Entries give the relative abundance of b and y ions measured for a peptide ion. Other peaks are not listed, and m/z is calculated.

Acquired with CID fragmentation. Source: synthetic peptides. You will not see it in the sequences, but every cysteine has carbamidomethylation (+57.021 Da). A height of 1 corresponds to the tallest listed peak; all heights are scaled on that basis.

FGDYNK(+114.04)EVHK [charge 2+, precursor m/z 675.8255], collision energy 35
205.097; 0.02 <b2> / 284.172; 0.14 <y2> / 320.124; 0.21 <b3> / 383.240; 0.12 <y3> / 420.188; 0.01 <b6^2> / 434.735; 0.03 <y6^2> / 483.187; 0.05 <b4> / 512.283; 0.26 <y4> /
516.267; 0.40 <y7^2> / 534.243; 0.03 <b8^2> / 573.781; 0.46 <y8^2> / 597.230; 1.00 <b5> / 602.773; 0.52 <b9^2> / 754.421; 0.29 <y5> / 839.368; 0.13 <b6> / 868.464; 0.35 <y6> /
968.411; 0.14 <b7> / 1031.527; 0.13 <y7> / 1067.479; 0.28 <b8> / 1146.554; 0.04 <y8> / 1203.575; 0.05 <y9> / 1204.538; 0.32 <b9>

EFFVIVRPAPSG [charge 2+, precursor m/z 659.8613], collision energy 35
260.124; 0.35 <y3> / 277.118; 0.08 <b2> / 331.161; 0.01 <y4> / 424.187; 0.19 <b3> / 428.214; 0.61 <y5> / 448.272; 0.01 <y9^2> / 494.784; 0.07 <b8^2> / 521.806; 0.10 <y10^2> /
523.255; 0.31 <b4> / 578.829; 0.03 <b10^2> / 584.315; 0.96 <y6> / 622.345; 0.09 <b11^2> / 636.339; 0.37 <b5> / 683.383; 0.93 <y7> / 735.408; 0.38 <b6> / 796.468; 1.00 <y8> /
891.509; 0.90 <b7> / 895.536; 0.32 <y9> / 1042.604; 0.24 <y10> / 1059.599; 0.31 <b9>

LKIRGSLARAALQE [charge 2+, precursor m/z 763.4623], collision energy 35
242.186; 0.05 <b2> / 276.119; 0.05 <y2> / 355.270; 0.08 <b3> / 389.203; 0.05 <y3> / 420.277; 0.03 <b8^2> / 460.240; 0.03 <y4> / 498.327; 0.34 <b9^2> / 508.280; 0.01 <y10^2> /
511.371; 0.28 <b4> / 531.277; 0.04 <y5> / 533.846; 0.08 <b10^2> / 568.393; 0.07 <b5> / 569.364; 0.18 <b11^2> / 586.331; 0.18 <y11^2> / 625.906; 0.32 <b12^2> / 642.873; 0.20 <y12^2> /
655.425; 0.04 <b6> / 687.378; 0.11 <y6> / 689.936; 1.00 <b13^2> / 706.920; 0.09 <y13^2> / 768.509; 0.04 <b7> / 839.546; 0.12 <b8> / 871.500; 0.09 <y8> / 958.532; 0.12 <y9> /
995.647; 0.07 <b9> / 1015.553; 0.96 <y10> / 1066.684; 0.01 <b10> / 1137.721; 0.01 <b11> / 1171.654; 0.03 <y11> / 1250.806; 0.07 <b12>

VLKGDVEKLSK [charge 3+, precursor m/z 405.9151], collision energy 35
147.113; 0.04 <y1> / 199.642; 0.02 <b4^2> / 213.160; 0.09 <b2> / 238.166; 0.11 <y4^2> / 257.155; 0.02 <b5^2> / 302.687; 0.03 <y5^2> / 306.689; 0.03 <b6^2> / 341.255; 0.02 <b3> /
347.229; 0.02 <y3> / 352.221; 0.45 <y6^2> / 371.211; 0.16 <b7^2> / 398.276; 0.05 <b4> / 438.245; 0.13 <y8^2> / 475.324; 0.35 <y4> / 491.800; 0.01 <b9^2> / 502.293; 1.00 <y9^2> /
513.303; 0.22 <b5> / 535.316; 0.05 <b10^2> / 558.835; 0.52 <y10^2> / 604.366; 0.08 <y5> / 612.372; 0.10 <b6> / 741.414; 0.10 <b7> / 875.483; 0.03 <y8>

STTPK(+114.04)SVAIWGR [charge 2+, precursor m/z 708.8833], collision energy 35
232.140; 0.03 <y2> / 418.220; 0.19 <y3> / 515.793; 0.02 <y8^2> / 531.304; 0.08 <y4> / 564.320; 1.00 <y9^2> / 593.317; 0.01 <b10^2> / 602.341; 0.09 <y5> / 614.844; 0.34 <y10^2> /
629.325; 0.03 <b5> / 665.367; 0.02 <y11^2> / 701.409; 0.09 <y6> / 788.441; 0.10 <y7> / 815.426; 0.03 <b7> / 886.463; 0.03 <b8> / 999.547; 0.10 <b9> / 1030.579; 0.01 <y8> /
1127.632; 0.11 <y9> / 1185.626; 0.05 <b10> / 1228.680; 0.01 <y10>

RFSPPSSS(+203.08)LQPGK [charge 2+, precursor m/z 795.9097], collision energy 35
301.187; 0.06 <y3> / 694.346; 1.00 <b11^2> / 1290.632; 0.07 <b10> / 1387.685; 0.08 <b11>

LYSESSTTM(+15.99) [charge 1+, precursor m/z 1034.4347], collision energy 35
364.187; 0.03 <b3> / 368.149; 0.09 <y3> / 455.181; 0.22 <y4> / 493.229; 0.03 <b4> / 542.213; 0.39 <y5> / 580.261; 0.16 <b5> / 667.293; 0.12 <b6> / 671.255; 0.22 <y6> /
758.287; 1.00 <y7> / 768.341; 0.26 <b7> / 869.389; 0.51 <b8> / 921.351; 0.03 <y8>

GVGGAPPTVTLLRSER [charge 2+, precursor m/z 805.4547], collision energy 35
304.162; 0.01 <y2> / 342.177; 0.03 <b5> / 391.194; 0.07 <y3> / 439.230; 0.02 <b6> / 487.293; 0.03 <y8^2> / 536.283; 0.02 <b7> / 547.295; 0.04 <y4> / 586.343; 0.06 <y10^2> /
634.870; 1.00 <y11^2> / 637.330; 0.02 <b8> / 653.878; 0.02 <b14^2> / 660.379; 0.04 <y5> / 670.388; 0.12 <y12^2> / 698.899; 0.07 <y13^2> / 718.399; 0.05 <b15^2> / 727.410; 0.19 <y14^2> /
736.399; 0.04 <b9> / 773.463; 0.20 <y6> / 776.944; 0.06 <y15^2> / 837.446; 0.01 <b10> / 874.510; 0.05 <y7> / 950.531; 0.02 <b11> / 973.579; 0.02 <y8> / 1063.615; 0.02 <b12> /
1074.627; 0.02 <y9> / 1171.679; 0.05 <y10> / 1219.716; 0.07 <b13> / 1268.732; 0.12 <y11> / 1306.748; 0.02 <b14> / 1435.790; 0.28 <b15> / 1453.812; 0.06 <y14>

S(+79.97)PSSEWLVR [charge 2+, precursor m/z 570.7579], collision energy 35
175.119; 0.38 <y1> / 265.058; 0.57 <b2> / 274.187; 0.66 <y2> / 287.179; 0.35 <y4^2> / 352.090; 0.25 <b3> / 387.271; 1.00 <y3> / 439.122; 0.32 <b4> / 487.259; 0.15 <y8^2> /
702.393; 0.56 <y5> / 754.244; 0.17 <b6> / 789.425; 0.54 <y6> / 867.328; 0.32 <b7> / 876.457; 0.58 <y7> / 966.397; 0.22 <b8> / 973.510; 0.01 <y8>

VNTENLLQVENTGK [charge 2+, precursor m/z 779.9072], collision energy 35
305.182; 0.09 <y3> / 315.166; 0.04 <b3> / 419.225; 0.28 <y4> / 444.209; 0.05 <b4> / 548.267; 0.69 <y5> / 558.252; 0.06 <b5> / 622.828; 0.01 <y11^2> / 647.336; 0.72 <y6> /
671.336; 0.22 <b6> / 673.352; 0.28 <y12^2> / 730.373; 0.03 <y13^2> / 784.420; 0.03 <b7> / 888.479; 1.00 <y8> / 912.479; 0.21 <b8> / 1001.563; 0.22 <y9> / 1011.547; 0.30 <b9> /
1115.605; 0.38 <y10> / 1140.589; 0.18 <b10> / 1244.648; 0.12 <y11> / 1254.632; 0.08 <b11> / 1345.696; 0.18 <y12> / 1355.680; 0.08 <b12> / 1412.702; 0.02 <b13>

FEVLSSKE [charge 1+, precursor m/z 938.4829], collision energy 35
276.155; 0.07 <y2> / 277.118; 0.29 <b2> / 363.187; 0.33 <y3> / 376.187; 0.67 <b3> / 450.219; 0.75 <y4> / 489.271; 0.36 <b4> / 563.304; 0.61 <y5> / 576.303; 0.26 <b5> /
662.372; 1.00 <y6> / 663.335; 0.31 <b6> / 791.430; 0.47 <b7>

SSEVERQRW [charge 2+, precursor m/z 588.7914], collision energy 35
205.097; 0.11 <y1> / 304.114; 0.11 <b3> / 323.183; 0.53 <y4^2> / 344.667; 0.21 <b6^2> / 361.198; 0.05 <y2> / 403.182; 0.05 <b4> / 437.238; 0.47 <y6^2> / 486.746; 1.00 <b8^2> /
489.257; 0.32 <y3> / 501.759; 0.05 <y7^2> / 545.275; 0.11 <y8^2> / 688.326; 0.16 <b6> / 816.385; 0.11 <b7> / 972.486; 0.16 <b8>